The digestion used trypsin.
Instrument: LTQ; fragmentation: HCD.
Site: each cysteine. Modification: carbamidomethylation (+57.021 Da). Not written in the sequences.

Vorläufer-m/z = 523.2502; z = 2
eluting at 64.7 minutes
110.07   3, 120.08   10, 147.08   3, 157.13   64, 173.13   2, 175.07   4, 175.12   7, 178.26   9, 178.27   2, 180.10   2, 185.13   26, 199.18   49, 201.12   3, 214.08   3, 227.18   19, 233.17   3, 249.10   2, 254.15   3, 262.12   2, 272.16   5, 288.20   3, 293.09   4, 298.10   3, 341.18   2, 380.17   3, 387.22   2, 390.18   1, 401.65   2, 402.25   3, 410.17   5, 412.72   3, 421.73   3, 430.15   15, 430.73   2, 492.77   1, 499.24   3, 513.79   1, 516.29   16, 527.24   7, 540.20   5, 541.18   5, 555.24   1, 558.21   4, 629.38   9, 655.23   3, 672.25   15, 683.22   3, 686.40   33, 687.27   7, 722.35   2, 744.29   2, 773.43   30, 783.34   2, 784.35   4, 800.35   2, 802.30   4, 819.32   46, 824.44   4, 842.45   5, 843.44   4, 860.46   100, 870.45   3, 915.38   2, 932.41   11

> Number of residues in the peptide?
It has 9 residues.

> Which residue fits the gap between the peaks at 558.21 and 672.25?
The interval measures 114.04 and matches asparagine (N), residue mass 114.04.

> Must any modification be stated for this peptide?
No, nothing to report.

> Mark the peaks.
- 110.07: imm(H)
- 120.08: imm(F)
- 199.18: a2
- 227.18: b2
- 293.09: y3
- 380.17: internal NQH
- 390.18: internal FNQ
- 401.65: y7-NH3^2+
- 410.17: y7^2+
- 430.15: y4
- 527.24: internal FNQH
- 540.20: internal NQHC
- 541.18: y5-NH3
- 558.21: y5
- 655.23: y6-NH3
- 672.25: y6
- 802.30: y7-NH3
- 819.32: y7
- 915.38: y8-NH3
- 932.41: y8

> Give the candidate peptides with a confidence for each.
LLFNQHCGG, confident, 99%
Apparently also in the isolation window: ALSSGLNNIR/2 at m/z 522.80, with y1 175.12, b2 185.13, b3 272.16, y2 288.20, y3 402.25, y4 516.29, y5 629.38, y6 686.40, y7 773.43, y8 860.46